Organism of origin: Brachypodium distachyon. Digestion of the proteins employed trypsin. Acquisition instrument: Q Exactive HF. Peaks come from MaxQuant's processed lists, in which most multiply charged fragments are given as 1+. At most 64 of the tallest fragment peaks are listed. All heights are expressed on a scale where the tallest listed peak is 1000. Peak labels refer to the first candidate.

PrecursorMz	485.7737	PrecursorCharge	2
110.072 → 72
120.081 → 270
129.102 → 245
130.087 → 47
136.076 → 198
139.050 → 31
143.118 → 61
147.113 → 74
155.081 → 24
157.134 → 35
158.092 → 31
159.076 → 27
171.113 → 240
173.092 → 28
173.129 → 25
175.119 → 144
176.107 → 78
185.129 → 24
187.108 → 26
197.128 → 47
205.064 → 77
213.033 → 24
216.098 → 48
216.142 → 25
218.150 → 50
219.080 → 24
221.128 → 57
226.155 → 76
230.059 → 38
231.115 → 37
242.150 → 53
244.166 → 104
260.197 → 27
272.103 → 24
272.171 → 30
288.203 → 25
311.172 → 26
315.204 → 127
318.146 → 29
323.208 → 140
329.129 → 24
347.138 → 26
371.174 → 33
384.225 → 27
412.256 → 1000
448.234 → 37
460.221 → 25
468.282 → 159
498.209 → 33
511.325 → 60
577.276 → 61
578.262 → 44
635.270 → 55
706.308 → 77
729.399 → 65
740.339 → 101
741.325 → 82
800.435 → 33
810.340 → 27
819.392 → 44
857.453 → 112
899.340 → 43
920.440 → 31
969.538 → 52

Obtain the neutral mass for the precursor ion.
969.533 Da, i.e. (m/z − 1.00728) × 2.

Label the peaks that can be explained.
y4 = 412.256 | b2 = 171.113 | PPK internal = 323.208 | y3 = 315.204 | y9 = 857.453 | y7 = 729.399 | a2 = 143.118 | y5 = 511.325 | b3 = 242.150 | y2 = 218.150 | GAS internal = 216.098 | y8 = 800.435 | SMV internal = 318.146 | b4-H2O = 311.172 | GASM internal = 347.138 | b5 = 460.221

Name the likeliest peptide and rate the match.
#1 LGASMVPPKA | 99%

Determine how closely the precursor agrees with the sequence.
A theoretical m/z of 485.7731 puts the error at +1.1 ppm.